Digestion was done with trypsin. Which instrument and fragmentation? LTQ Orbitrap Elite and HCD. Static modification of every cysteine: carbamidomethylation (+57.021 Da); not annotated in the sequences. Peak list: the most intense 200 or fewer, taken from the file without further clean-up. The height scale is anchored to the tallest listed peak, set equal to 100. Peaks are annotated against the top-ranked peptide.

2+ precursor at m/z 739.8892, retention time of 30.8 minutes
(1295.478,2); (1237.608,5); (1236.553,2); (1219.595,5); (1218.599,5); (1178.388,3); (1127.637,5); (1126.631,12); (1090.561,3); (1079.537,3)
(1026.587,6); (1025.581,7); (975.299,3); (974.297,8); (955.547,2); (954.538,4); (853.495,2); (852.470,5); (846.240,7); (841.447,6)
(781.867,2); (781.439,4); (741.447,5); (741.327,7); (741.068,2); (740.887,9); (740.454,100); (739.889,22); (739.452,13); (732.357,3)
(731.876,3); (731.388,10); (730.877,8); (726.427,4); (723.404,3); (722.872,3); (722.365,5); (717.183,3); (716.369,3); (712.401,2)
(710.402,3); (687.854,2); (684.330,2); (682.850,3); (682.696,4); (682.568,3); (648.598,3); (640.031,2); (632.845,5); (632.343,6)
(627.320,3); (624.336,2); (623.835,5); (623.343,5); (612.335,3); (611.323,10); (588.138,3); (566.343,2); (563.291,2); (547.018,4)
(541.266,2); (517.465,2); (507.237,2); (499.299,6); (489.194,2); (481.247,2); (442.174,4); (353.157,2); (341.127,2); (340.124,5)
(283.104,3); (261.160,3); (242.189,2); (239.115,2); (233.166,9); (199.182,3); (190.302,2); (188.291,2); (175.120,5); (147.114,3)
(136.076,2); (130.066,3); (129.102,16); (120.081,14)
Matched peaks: y1 at 175.120, y5 at 499.299, y7 at 726.427, y8 at 841.447, y9 at 954.538, y10 at 1025.581, y11 at 1126.631, y12^2 at 632.343, b3 at 353.157, y12-H2O^2 at 623.343, y12-NH3^2 at 623.835, b5-H2O at 507.237, p-H2O^2 at 730.877, p-NH3^2 at 731.388, p^2 at 739.889, y12-NH3^2 isotope at 624.336, y12^2 isotope at 632.845, y9 isotope at 955.547, y10 isotope at 1026.587, y11 isotope at 1127.637
Leading candidate: NTHTALDNLPGGLR
P(correct): 0.99
Intensity explained: 26%
Bond coverage: 8 of 13
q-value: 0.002
Neutral mass: 1477.764 Da